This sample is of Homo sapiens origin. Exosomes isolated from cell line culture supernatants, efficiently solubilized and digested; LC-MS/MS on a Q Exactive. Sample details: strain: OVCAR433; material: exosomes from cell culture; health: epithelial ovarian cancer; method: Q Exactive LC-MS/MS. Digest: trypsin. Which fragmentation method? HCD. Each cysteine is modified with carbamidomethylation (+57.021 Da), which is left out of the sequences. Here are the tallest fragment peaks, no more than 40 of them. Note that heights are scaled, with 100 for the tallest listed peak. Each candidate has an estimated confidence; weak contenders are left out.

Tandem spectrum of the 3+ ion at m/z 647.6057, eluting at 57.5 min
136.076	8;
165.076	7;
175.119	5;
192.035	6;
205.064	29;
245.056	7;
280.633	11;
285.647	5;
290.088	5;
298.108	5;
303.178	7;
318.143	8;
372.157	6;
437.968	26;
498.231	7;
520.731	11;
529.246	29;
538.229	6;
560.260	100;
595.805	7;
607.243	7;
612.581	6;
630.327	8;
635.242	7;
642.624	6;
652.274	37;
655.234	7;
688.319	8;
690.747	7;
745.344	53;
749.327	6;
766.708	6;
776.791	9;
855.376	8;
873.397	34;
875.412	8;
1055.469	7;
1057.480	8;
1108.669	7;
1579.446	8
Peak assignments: 136.076: immonium Y; 175.119: y1; 280.633: y4²⁺; 303.178: y2; 318.143: int PGY; 498.231: int PSQGQ; 520.731: y9-NH3²⁺; 529.246: y9²⁺; 538.229: y14³⁺; 560.260: y4; 688.319: y5; 745.344: y6; 855.376: y15²⁺; 873.397: y7; 1057.480: y9
Putative peptide: CAPGYYGN[+0.9840]PSQGQPCQR
P(correct): 99%
Not ruled out: none in contention
Mods: deamidation on N8; Molecular formula: C80H117N25O28S2; Theoretical neutral mass: 1939.7941 Da; Precursor mass error: +0.6 ppm; Cleavages seen: 9 of 16; Source protein: Basement membrane-specific heparan sulfate proteoglycan core protein (HSPG2, P98160); Location: 1249-1265; Taxon: Homo sapiens; Measured neutral mass: 1939.795 Da; Order not fixed by the main ion series: C1-A2, G4-N8, P9-S10, P14-C15